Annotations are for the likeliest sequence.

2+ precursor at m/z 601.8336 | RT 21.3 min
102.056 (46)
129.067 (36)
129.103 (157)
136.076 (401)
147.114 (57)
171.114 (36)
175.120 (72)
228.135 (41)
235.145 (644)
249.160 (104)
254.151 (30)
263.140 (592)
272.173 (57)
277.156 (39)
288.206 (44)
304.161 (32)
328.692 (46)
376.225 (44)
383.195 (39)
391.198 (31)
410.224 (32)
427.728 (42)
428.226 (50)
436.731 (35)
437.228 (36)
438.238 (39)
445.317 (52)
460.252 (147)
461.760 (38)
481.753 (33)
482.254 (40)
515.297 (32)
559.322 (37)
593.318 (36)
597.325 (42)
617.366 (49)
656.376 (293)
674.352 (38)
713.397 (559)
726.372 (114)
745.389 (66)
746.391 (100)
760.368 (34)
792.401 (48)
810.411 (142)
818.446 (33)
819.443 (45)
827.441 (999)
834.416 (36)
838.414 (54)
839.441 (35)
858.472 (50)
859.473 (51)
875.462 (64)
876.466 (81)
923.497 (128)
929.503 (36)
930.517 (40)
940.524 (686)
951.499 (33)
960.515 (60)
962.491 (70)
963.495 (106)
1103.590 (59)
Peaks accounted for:
  175.120 y(1) +R
  304.161 y(2) +E
  460.252 y(4) +GV
  559.322 y(5) +V
  656.376 y(6) +P
  328.692 y(6)++
  713.397 y(7) +G
  827.441 y(8) +N
  940.524 y(9) +I
  1103.590 y(10) +Y
  263.140 b(2) +VY
  376.225 b(3) +I
  810.411 y(8)-NH3
  923.497 y(9)-NH3
  461.760 y(9)-H2O++
  235.145 a(2)
  593.318 prec-NH3++
  228.135 internal-IN
  249.160 internal-YI-CO
  254.151 internal-GPV
  277.156 internal-YI
  391.198 internal-YIN
  102.056 immonium E
  136.076 immonium Y
Rank 1: VYINGPVGVER
Chance of being right: 0.99
Elemental formula: C54H87N15O16
Monoisotopic mass: 1201.6455 Da
Bond coverage: 9 of 10
Taxon: Methanococcus maripaludis
Observed mass: 1201.653 Da
Order not fixed by the main ion series: G8-V9

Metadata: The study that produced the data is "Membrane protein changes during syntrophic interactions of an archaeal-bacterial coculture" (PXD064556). The study's record names Nitratidesulfovibrio vulgaris str. Hildenborough and Methanococcus maripaludis S2. Conditions of this sample: material: whole cells; medium: CCMA medium, anaerobic, 37 °C; time: stationary phase. Proteolysis: trypsin. For these measurements the instrument was Orbitrap Exploris 480 and fragmentation was done by HCD.